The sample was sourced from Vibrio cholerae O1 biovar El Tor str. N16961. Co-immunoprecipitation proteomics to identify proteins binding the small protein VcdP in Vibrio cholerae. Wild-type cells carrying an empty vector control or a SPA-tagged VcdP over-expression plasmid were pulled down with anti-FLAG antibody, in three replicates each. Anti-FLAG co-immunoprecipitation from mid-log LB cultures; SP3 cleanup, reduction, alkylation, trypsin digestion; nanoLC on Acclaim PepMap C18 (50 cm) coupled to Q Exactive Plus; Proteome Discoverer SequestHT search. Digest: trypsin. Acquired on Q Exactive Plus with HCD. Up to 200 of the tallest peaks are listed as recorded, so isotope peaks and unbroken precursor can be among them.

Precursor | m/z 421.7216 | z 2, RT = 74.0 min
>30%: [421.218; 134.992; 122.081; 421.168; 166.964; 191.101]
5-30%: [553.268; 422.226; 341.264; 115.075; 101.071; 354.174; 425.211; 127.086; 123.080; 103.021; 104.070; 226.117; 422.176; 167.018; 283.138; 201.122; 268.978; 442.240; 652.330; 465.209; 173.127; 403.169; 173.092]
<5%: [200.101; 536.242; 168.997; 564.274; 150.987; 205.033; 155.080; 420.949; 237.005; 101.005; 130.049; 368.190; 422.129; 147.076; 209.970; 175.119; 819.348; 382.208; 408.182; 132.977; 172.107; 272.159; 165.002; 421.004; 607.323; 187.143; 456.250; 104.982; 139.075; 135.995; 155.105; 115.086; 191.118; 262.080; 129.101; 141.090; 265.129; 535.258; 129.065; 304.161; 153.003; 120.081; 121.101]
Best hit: GPQAAQVTA - very strong, 99%
Mods: none
Molecular formula: C35H59N11O13
Calculated monoisotopic mass: 841.4294 Da
Error: -0.9 ppm
Protein match: Cold shock-like protein CspA (cspA, Q9KN00)
Residues: 61-69
Species: Vibrio cholerae
Measured neutral mass: 841.429 Da
Order taken from the database: G1-P2, T8-A9
Matched peaks: 101.071 Q immonium | 127.086 a2 | 155.080 b2 | 173.092 y2-H2O | 191.101 y2 | 265.129 b3-H2O | 272.159 y3-H2O | 283.138 b3 | 354.174 b4 | 368.190 internal PQAA | 408.182 b5-NH3 | 425.211 b5 | 535.258 b6-H2O | 536.242 b6-NH3 | 553.268 b6 | 652.330 b7